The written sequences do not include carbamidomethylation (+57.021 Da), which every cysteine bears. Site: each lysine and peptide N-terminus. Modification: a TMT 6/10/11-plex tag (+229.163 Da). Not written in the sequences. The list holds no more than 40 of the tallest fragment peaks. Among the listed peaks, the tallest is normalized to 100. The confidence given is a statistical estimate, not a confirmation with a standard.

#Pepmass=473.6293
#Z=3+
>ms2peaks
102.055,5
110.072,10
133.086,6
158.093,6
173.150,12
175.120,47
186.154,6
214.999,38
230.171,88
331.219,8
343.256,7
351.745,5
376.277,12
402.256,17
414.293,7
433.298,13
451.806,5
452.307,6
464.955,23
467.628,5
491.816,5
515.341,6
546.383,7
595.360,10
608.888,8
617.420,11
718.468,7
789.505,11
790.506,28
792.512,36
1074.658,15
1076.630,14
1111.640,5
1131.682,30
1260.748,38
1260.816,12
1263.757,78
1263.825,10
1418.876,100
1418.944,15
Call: LASSEKGIR
Confidence in the match: almost certain
Modified residues: only the fixed ones
Molecular formula: C56[13C]8H113N15[15N]2O18
Monoisotopic mass: 1417.8659 Da
Bonds covered: 6 of 8
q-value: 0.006
Protein match: Ribosomal RNA processing protein 1 homolog B (RRP1B, Q14684)
Protein positions: 16-24
Organism: Homo sapiens
Observed mass: 1417.866 Da
Annotation: 175.120 [y1]; 351.745 [y4++]; 1076.630 [y8]; 343.256 [b1]; 414.293 [b2]; 1074.658 [b6]; 1131.682 [b7]; 158.093 [y1-NH3]; 467.628 [p-H2O+++]; 1418.876 [p]; 102.055 [imm(E)]; 230.171 [cleaved tag]

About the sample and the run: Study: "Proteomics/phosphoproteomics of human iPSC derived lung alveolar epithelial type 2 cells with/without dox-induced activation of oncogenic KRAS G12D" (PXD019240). Sample from Homo sapiens. The sample: strain: iPSC line with NKX2-1 GFP and SFTPC tdTomato reporters; material: iPSC-derived alveolar epithelial type 2 cells; genotype: doxycycline-inducible KRAS G12D in AAVS1; extract: whole proteome; tmt mix: doxycycline vs vehicle. Cleavage enzyme: trypsin. The instrument was Q Exactive HF-X. The software merged each recognised isotope cluster into one peak at charge 1.